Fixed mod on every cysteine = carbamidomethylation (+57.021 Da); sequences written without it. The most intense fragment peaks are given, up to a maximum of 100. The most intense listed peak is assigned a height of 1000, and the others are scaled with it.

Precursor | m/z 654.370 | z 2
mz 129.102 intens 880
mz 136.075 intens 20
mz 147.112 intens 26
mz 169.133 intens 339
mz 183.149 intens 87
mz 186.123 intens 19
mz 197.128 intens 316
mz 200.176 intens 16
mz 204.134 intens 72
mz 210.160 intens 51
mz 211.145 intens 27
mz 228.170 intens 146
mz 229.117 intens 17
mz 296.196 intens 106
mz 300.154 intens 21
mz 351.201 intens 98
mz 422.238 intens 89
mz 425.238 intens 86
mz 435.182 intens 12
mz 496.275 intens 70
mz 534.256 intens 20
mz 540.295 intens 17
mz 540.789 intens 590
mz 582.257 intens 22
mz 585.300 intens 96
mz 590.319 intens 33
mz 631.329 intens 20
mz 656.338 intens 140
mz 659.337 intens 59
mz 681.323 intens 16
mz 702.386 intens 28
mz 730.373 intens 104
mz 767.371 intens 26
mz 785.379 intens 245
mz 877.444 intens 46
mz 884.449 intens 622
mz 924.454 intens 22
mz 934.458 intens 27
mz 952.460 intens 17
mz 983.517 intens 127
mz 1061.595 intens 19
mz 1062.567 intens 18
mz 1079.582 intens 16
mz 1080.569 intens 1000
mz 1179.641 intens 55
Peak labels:
147.11: y1
204.13: y2
351.20: y3
422.24: y4
585.30: y5
656.34: y6
785.38: y7
884.45: y8
983.52: y9
1080.57: y10
540.79: y10^2
1179.64: y11
590.32: y11^2
228.17: b2
129.10: y1-H2O
186.12: y2-H2O
210.16: b2-H2O
211.15: b2-NH3
200.18: a2
169.13: internal VP-CO
197.13: internal VP
229.12: internal VQ[Deamidated]
296.20: internal VPV
300.15: internal VQ[Deamidated]A
425.24: internal PVVQ[Deamidated]
435.18: internal Q[Deamidated]AYA
496.28: internal PVVQ[Deamidated]A
659.34: internal PVVQ[Deamidated]AY
136.08: Y immonium
Candidates: {"KVPVVQ[Deamidated]AYAFGK": "almost certain"}
Formula: C63H98N14O16
Monoisotopic mass: 1306.7285 Da
Bonds covered: 11 of 11
Protein match: 5'-nucleotidase (NT5E, P21589)
Location: 274-285
Organism: Homo sapiens

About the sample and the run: Sample: Homo sapiens. The enzyme used for digestion was trypsin. For these spectra the fragmentation method was HCD.